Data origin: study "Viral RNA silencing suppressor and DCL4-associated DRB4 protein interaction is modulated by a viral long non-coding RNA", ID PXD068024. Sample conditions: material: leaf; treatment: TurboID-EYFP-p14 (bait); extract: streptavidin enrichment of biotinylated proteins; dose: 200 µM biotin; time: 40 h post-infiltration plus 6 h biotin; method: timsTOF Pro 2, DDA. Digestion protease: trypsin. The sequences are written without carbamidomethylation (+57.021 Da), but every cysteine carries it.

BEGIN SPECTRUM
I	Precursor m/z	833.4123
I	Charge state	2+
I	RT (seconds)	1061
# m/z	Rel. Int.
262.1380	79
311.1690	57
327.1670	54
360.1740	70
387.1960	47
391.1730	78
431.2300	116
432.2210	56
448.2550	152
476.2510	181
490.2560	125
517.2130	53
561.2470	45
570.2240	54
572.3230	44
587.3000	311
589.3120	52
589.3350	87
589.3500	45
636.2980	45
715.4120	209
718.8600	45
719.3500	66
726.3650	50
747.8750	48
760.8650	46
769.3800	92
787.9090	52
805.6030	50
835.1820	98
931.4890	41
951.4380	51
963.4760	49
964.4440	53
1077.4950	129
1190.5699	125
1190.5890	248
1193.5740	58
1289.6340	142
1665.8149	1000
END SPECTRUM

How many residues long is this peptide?
It has 15 residues.

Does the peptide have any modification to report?
Modifications to report: none.

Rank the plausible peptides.
GATFVIDCSKPVEDK
P(correct): 0.99

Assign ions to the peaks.
262.1380  y2
448.2550  a5
476.2510  b5
490.2560  y4
587.3000  y5
589.3350  b6
715.4120  y6
718.8600  y12²⁺
760.8650  y13-NH3²⁺
769.3800  y13²⁺
951.4380  b9
1077.4950  y9
1190.5699  y10
1289.6340  y11
1665.8149  precursor

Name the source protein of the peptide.
Large ribosomal subunit protein eL22 (LOC104230560, A0A1U7WWL8, Nicotiana sylvestris), residues 18 to 32 (other genes whose proteins hold it: 2).

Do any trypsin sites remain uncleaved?
No, none.